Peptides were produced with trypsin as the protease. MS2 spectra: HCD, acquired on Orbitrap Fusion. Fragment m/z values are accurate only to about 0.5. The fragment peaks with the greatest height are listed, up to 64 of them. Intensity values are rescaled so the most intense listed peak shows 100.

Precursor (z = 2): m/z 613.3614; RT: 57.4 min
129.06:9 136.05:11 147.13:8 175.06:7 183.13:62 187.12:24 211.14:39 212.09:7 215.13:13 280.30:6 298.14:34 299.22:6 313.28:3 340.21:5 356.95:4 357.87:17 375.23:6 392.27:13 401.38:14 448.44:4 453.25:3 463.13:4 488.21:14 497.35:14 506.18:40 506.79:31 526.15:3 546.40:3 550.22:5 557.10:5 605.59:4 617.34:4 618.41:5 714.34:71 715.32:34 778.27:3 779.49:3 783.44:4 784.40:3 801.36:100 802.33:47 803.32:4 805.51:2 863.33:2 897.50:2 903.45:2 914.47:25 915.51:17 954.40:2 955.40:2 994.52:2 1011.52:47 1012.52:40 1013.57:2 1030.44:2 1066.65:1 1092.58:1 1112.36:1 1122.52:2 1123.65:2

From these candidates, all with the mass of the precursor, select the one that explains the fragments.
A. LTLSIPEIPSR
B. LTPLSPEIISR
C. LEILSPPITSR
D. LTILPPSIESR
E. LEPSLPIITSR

Answer: B (LTPLSPEIISR). b and y ion matches: 6 for A, 14 for B, 4 for C, 6 for D and 5 for E.

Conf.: confident
Fragment matches: y1+ at 175.06, a2+ at 187.12, b2+ at 215.13, y6++ at 357.87, y3+ at 375.23, y7-H2O++ at 392.27, y7++ at 401.38, y4+ at 488.21, y9-H2O++ at 497.35, y9++ at 506.18, y5+ at 617.34, y6+ at 714.34, y6+ iso1 at 715.32, y7-H2O+ at 783.44, y7+ at 801.36, y7+ iso1 at 802.33, y8-NH3+ at 897.50, y8+ at 914.47, y8+ iso1 at 915.51, y9-NH3+ at 994.52, y9+ at 1011.52